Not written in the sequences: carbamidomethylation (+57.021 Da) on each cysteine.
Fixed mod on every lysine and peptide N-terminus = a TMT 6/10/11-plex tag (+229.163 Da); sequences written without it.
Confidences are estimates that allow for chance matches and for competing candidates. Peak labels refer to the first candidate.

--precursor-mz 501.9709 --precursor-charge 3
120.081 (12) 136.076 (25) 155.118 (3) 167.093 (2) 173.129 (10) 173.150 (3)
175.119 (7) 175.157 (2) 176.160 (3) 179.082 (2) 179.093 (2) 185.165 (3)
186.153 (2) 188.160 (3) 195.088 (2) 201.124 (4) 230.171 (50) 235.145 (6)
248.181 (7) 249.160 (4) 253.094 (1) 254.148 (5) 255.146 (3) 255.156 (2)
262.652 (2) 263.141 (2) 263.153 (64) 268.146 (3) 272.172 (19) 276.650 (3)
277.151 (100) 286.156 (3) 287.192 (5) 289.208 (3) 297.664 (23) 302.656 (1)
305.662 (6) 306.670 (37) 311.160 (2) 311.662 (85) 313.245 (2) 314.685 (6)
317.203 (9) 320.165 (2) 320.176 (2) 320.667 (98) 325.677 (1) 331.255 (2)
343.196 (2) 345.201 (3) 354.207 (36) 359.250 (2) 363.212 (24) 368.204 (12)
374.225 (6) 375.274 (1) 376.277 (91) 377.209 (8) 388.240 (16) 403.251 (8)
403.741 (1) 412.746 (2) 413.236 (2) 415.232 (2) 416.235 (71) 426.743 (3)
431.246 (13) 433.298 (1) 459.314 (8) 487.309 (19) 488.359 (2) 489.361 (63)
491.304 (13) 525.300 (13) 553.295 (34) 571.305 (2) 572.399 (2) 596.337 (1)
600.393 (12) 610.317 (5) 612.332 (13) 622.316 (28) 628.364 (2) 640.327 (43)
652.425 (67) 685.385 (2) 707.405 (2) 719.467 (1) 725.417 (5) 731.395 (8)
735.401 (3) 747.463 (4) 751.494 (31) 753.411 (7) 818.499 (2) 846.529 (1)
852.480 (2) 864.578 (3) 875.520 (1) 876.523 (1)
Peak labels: 376.277 y1, 489.361 y2, 652.425 y3, 751.494 y4, 864.578 y5, 287.192 b1, 416.235 b2, 553.295 b3, 277.151 b3++, 640.327 b4, 320.667 b4++, 753.411 b5, 377.209 b5++, 852.480 b6, 426.743 b6++, 359.250 y1-NH3, 268.146 b3-H2O++, 622.316 b4-H2O, 311.662 b4-H2O++, 735.401 b5-H2O, 368.204 b5-H2O++, 388.240 a2, 525.300 a3, 612.332 a4, 725.417 a5, 173.129 internal SI-CO, 201.124 internal SI, 235.145 internal VY-CO, 263.141 internal VY, 136.076 imm Y, 230.171 whole tag
Candidate peptides:
1. GEHSIVYLK	99%
Modifications: only the fixed ones | Elemental formula: C64[13C]8H116N14[15N]2O18 | Theoretical neutral mass: 1502.8863 Da | Explained intensity: 67% | Bond coverage: 8 of 8 | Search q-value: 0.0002 | Taxon: Mus musculus | Observed mass: 1502.891 Da | Stretches of unproven order: none

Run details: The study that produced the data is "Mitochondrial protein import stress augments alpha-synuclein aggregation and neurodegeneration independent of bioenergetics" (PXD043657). Organism of origin: Mus musculus. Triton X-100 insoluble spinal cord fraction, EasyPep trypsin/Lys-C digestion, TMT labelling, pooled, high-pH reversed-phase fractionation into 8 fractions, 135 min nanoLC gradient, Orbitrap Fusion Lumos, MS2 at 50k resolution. The protein sample was treated with trypsin for digestion. Instrument | Orbitrap Fusion Lumos.